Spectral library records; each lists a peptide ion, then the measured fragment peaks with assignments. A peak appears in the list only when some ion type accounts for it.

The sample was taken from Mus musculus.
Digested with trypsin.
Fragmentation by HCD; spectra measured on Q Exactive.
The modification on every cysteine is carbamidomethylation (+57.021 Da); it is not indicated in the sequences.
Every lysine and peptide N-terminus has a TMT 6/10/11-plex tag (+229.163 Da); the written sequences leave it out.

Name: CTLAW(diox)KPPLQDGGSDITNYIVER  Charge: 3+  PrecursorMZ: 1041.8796
136.076/7 [imm(Y)]
158.092/5 [y1-NH3]
175.119/34 [y1]
230.171/100 [whole tag]
304.162/5 [y2]
362.206/19 [a1]
390.201/30 [b1]
403.230/4 [y3]
436.256/5 [int. PPLQ]
463.254/11 [a2]
491.249/24 [b2]
516.316/4 [y4]
551.283/9 [int. PPLQD]
576.338/11 [a3]
586.321/4 [b3-H2O]
604.333/22 [b3]
625.853/46 [b6++]
647.371/4 [a4]
674.378/8 [b7++]
675.372/20 [b4]
679.378/5 [y5]
779.449/7 [b9++]
779.949/9 [b9++ M+1]
843.476/8 [b10++]
865.445/5 [a5]
893.440/14 [b5]
900.990/20 [b11++]
937.467/8 [y17++]
937.971/12 [y17++ M+1]
1007.553/24 [y8]
1059.042/8 [b15++]
1059.544/12 [b15++ M+1]
1222.709/4 [a6]
1250.701/7 [b6]
1323.657/27 [y12]
1438.679/6 [y13]
1439.684/7 [y13 M+1]
1549.720/3 [y14-NH3]
1873.933/6 [y17]
1874.936/9 [y17 M+1]
Estimated probability: 90%

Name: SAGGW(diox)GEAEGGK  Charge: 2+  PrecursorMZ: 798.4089
230.171/100 [whole tag]
289.208/16 [a1]
317.203/33 [b1]
360.244/17 [a2]
376.275/28 [y1]
388.239/13 [b2]
433.298/11 [y2]
445.260/11 [b3]
490.319/42 [y3]
502.284/5 [b4]
619.361/12 [y4]
690.400/18 [y5]
789.401/23 [precursor-H2O++]
876.462/6 [y7]
878.418/4 [a7]
906.417/6 [b7]
1077.511/10 [y8-NH3]
1106.490/6 [b9]
Estimated probability: 90%